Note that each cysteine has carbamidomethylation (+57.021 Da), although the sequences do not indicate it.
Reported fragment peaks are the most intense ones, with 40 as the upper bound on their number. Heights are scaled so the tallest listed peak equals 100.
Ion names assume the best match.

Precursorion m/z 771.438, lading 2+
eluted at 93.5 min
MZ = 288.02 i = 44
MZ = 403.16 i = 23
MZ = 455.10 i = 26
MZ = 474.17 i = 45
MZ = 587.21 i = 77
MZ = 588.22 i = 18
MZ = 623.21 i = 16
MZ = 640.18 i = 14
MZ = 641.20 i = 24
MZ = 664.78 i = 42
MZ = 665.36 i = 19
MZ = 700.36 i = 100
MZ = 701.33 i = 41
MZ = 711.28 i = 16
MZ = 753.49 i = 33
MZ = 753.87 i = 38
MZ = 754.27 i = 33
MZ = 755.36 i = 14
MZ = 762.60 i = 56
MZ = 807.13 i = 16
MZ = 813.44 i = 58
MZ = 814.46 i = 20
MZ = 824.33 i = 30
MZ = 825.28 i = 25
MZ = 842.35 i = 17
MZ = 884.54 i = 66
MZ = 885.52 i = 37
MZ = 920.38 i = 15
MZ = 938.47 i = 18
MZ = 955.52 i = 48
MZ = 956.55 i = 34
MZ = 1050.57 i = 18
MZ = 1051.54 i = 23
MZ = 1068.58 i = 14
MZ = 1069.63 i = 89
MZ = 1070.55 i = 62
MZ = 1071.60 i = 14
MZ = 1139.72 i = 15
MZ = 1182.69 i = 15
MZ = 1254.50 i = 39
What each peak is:
- y2+ +LR, 288.02
- y3+ +D, 403.16
- y4+ +A, 474.17
- y6+ +LL, 700.36
- y7+ +I, 813.44
- y8+ +A, 884.54
- y9+ +A, 955.52
- y10+ +N, 1069.63
- y11+ +I, 1182.69
- b10+, 842.35
- b12+ +LL, 1068.58
- b13+ +A, 1139.72
- b14+ +D, 1254.50
- b6-H2O+, 455.10
- b8-H2O+, 640.18
- b8-NH3+, 641.20
- b9-H2O+, 711.28
- b10-H2O+, 824.33
- b12-H2O+, 1050.57
- b7+ or y5+, 587.21
- b11-NH3+ or y9-NH3+, 938.47
- b12-NH3+ or y10-H2O+, 1051.54
- prec-H2O++, 762.60
- y6+ isotope, 701.33
- y7+ isotope, 814.46
- y8+ isotope, 885.52
- y9+ isotope, 956.55
- y10+ isotope, 1070.55
Best match: GTGGSINAAILLADLR
Certainty: possible
Other candidates: GTGGSINAAILIADLR, possible
The sequence fits with Ile and with Leu.
Precursor neutral mass: 1540.861 Da

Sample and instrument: Source species: Rhizobium cf. leguminosarum. The sample: material: whole cell lysate; treatment: sulfoquinovose. Protein digestion was performed with trypsin. Acquired on LTQ Orbitrap Elite with CID. Expect fragment mass errors of up to 0.5 m/z.